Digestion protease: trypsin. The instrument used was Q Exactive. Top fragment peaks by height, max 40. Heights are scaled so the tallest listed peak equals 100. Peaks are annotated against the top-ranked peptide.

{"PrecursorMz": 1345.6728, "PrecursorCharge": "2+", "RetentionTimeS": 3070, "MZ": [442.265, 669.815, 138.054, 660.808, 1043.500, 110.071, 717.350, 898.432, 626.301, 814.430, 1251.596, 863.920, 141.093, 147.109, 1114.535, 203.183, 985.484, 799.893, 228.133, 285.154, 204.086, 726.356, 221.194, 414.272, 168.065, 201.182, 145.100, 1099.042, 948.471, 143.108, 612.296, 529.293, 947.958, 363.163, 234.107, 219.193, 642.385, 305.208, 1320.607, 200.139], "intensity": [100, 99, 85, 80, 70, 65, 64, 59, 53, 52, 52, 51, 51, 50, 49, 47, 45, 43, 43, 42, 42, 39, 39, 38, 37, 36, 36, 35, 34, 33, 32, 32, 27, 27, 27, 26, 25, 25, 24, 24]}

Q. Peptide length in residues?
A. The peptide is 22 residues long.

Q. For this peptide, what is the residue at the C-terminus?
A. N (asparagine).

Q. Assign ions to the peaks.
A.
mz,ion
110.071,imm(H)
200.139,internal IN-CO
228.133,internal IN
234.107,y2
285.154,internal GIN
305.208,intact tag
363.163,y3-H2O
414.272,a1
442.265,b1
642.385,b3
717.350,b11-H2O++
726.356,b11++
799.893,b12++
814.430,b5
863.920,b13++
898.432,b14-H2O++
947.958,b15-H2O++
985.484,b16++
1043.500,b7
1099.042,b18++
1114.535,b8
1251.596,b9
1320.607,b10-H2O

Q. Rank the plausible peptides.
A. [iTRAQ8plex]-HSLGDNDAHSIFQSVGINIFTN (99%)

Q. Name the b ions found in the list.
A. b1, b3, b5, b7, b8, b9, b11, b12, b13, b16 and b18.

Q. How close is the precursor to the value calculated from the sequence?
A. The calculated m/z equals 1345.6774; accordingly, the error equals -3.4 ppm.

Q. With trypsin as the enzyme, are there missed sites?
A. No missed sites.